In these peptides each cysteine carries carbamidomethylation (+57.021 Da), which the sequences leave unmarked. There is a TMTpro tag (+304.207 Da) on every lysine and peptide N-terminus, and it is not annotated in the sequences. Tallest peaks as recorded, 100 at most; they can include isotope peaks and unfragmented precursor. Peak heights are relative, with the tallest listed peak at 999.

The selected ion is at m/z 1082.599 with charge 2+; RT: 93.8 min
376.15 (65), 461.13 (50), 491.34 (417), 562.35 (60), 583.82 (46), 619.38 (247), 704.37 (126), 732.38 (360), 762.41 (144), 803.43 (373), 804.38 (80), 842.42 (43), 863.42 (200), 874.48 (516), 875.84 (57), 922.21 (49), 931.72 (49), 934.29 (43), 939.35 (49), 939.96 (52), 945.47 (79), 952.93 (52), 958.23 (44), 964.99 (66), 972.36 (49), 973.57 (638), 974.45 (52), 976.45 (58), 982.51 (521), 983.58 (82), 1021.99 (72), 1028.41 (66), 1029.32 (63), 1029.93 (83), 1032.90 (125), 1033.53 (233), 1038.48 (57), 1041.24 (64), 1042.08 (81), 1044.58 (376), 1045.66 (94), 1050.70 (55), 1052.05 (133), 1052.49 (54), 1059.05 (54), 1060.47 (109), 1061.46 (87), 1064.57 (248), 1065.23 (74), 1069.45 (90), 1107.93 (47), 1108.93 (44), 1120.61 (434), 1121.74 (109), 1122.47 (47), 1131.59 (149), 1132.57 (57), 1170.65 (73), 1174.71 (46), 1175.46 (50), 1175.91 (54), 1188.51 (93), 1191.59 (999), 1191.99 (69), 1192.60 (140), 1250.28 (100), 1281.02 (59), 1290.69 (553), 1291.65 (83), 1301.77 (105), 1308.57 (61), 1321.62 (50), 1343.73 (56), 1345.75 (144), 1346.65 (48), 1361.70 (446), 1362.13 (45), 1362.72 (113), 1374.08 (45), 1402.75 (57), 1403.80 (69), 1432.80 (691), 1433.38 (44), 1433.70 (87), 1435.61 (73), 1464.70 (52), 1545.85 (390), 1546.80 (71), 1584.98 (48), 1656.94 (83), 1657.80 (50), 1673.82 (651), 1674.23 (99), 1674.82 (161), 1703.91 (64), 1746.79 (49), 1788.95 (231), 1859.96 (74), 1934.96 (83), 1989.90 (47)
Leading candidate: ADQLAAVASGLTSLTAGASR
Confidence: 99%
Mods: only the fixed ones
Formula: C85[13C]7H159N25[15N]2O32
Theoretical neutral mass: 2163.1820 Da
Intensity explained: 67%
Neutral mass: 2163.183 Da
Stretches of unproven order: S13-L14, A16-R20
Ion assignments: 461.13 (y5), 562.35 (y6 +T), 762.41 (y8 +SL), 863.42 (y9 +T), 976.45 (y10 +L), 1033.53 (y11 +G), 1120.61 (y12 +S), 1191.59 (y13 +A), 1290.69 (y14 +V), 1361.70 (y15 +A), 1432.80 (y16 +A), 1545.85 (y17 +L), 1673.82 (y18 +Q), 1788.95 (y19 +D), 376.15 (b1 +A), 491.34 (b2 +D), 619.38 (b3 +Q), 732.38 (b4 +L), 803.43 (b5 +A), 874.48 (b6 +A), 973.57 (b7 +V), 1044.58 (b8 +A), 1131.59 (b9 +S), 1188.51 (b10 +G), 1301.77 (b11 +L), 1402.75 (b12 +T), 1703.91 (b15 +SLT), 1343.73 (y15-H2O), 1656.94 (y18-NH3), 1170.65 (b10-H2O), 1584.98 (b14-H2O), 704.37 (a4), 945.47 (a7), 804.38 (b5 M+1), 974.45 (b7 M+1), 1045.66 (b8 M+1), 1121.74 (y12 M+1), 1132.57 (b9 M+1), 1291.65 (y14 M+1), 1546.80 (y17 M+1), 1657.80 (y18-NH3 M+1)

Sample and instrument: The biological source of the sample is Streptomyces formicae. Sample details: material: whole-cell biomass; medium: SFM agar; time: 5 days growth. Proteins were proteolysed with trypsin. Run on Orbitrap Eclipse, fragmented with CID. The fragment scans are low resolution (about ±0.5 m/z).